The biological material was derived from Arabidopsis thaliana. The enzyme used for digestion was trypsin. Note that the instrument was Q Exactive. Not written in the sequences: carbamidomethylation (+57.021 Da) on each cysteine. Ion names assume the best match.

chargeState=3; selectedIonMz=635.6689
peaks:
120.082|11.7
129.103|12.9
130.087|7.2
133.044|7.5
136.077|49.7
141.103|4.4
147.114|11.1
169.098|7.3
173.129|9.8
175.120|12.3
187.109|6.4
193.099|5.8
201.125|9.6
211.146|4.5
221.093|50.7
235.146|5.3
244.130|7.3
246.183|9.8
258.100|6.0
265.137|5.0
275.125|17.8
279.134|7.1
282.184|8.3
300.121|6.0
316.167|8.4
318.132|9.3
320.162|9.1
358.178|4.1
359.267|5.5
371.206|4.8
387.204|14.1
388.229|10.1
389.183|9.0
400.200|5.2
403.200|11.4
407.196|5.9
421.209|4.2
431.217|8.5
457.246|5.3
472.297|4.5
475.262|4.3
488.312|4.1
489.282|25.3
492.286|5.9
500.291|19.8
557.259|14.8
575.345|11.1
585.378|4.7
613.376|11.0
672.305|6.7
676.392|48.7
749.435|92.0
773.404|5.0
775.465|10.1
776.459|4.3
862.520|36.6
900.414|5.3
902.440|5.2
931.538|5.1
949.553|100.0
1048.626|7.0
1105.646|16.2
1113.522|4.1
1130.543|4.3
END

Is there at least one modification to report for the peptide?
No, none to report.

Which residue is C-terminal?
K, lysine.

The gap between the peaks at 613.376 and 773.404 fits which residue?
The gap comes to 160.028. The residue that fits is cysteine (C) with carbamidomethylation, residue mass 160.031.

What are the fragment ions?
676.392 y6, 500.291 b5, 387.204 int(PAFA), 129.103 y1-H2O, 120.082 imm. F, 147.114 y1, 575.345 y5, 613.376 b6, 775.465 y7, 246.183 y2, 318.132 int(TSE), 431.217 int(TSEI), 316.167 int(PAF), 282.184 b3, 133.044 imm. C(cam), 130.087 y1-NH3, 300.121 int(TSE-H2O), 359.267 y3, 773.404 b7, 585.378 a6, 211.146 b2, 472.297 a5, 1130.543 b10, 488.312 y4, 1113.522 b10-NH3

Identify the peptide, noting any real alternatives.
LPAFALCENNVTSEIVK (near certain)

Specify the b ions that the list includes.
b2, b3, b5, b6, b7 and b10.